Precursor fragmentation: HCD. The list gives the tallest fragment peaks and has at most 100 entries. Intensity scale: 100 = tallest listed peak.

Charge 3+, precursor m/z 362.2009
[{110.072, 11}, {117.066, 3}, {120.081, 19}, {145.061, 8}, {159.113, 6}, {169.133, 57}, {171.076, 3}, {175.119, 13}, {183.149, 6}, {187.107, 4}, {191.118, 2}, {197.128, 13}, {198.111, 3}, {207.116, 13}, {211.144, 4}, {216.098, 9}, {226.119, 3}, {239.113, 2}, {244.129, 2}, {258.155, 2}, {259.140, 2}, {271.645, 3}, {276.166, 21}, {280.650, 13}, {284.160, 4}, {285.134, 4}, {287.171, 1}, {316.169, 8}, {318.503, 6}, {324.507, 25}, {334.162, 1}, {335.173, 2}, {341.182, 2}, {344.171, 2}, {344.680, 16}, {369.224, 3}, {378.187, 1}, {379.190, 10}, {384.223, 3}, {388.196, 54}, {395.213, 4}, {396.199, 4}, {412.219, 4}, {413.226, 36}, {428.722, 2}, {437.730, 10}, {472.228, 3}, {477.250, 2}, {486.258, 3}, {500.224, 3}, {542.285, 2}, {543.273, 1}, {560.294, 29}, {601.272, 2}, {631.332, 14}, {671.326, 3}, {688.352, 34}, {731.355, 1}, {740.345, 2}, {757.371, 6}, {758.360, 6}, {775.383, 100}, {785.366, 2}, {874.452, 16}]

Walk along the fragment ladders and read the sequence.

Converting the precursor at m/z 362.2009 (3+) to neutral mass gives 1083.581 Da.

y series, read from the C-terminus, beginning at water plus a proton (19.018):
y1 175.119: +156.101 = R
y2 276.166: +101.047 = T
y3 413.226: +137.060 = H
y4 560.294: +147.068 = F
y5 631.332: +71.038 = A
y6 688.352: +57.020 = G
y7 775.383: +87.031 = S
y8 874.452: +99.069 = V
Between the last y ion and the whole peptide (MH+): 210.14 = perhaps L/I + P (order unknown)

Sequence with mass gaps: [210.14]VSGAFHTR.

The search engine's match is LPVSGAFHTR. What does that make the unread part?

LP accounts for the 210.14 gap (calc. 210.137).
The whole peptide comes to 1083.583 Da, against 1083.581 measured.

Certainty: 0.99
Fragment matches:
175.119: y1
276.166: y2
413.226: y3
207.116: y3(2+)
560.294: y4
280.650: y4(2+)
631.332: y5
316.169: y5(2+)
688.352: y6
344.680: y6(2+)
775.383: y7
388.196: y7(2+)
874.452: y8
437.730: y8(2+)
486.258: y9(2+)
324.507: y9(3+)
211.144: b2
258.155: y2-H2O
259.140: y2-NH3
395.213: y3-H2O
396.199: y3-NH3
198.111: y3-H2O(2+)
542.285: y4-H2O
271.645: y4-H2O(2+)
671.326: y6-NH3
757.371: y7-H2O
758.360: y7-NH3
379.190: y7-H2O(2+)
428.722: y8-H2O(2+)
477.250: y9-H2O(2+)
183.149: a2
117.066: internal-SG-CO
145.061: internal-SG
159.113: internal-VS-CO
169.133: internal-PV-CO
187.107: internal-VS
197.128: internal-PV
216.098: internal-SGA
226.119: internal-VSG-H2O
239.113: internal-HT
244.129: internal-VSG
284.160: internal-PVS
285.134: internal-FH
341.182: internal-PVSG
412.219: internal-PVSGA
110.072: Imm-H
120.081: Imm-F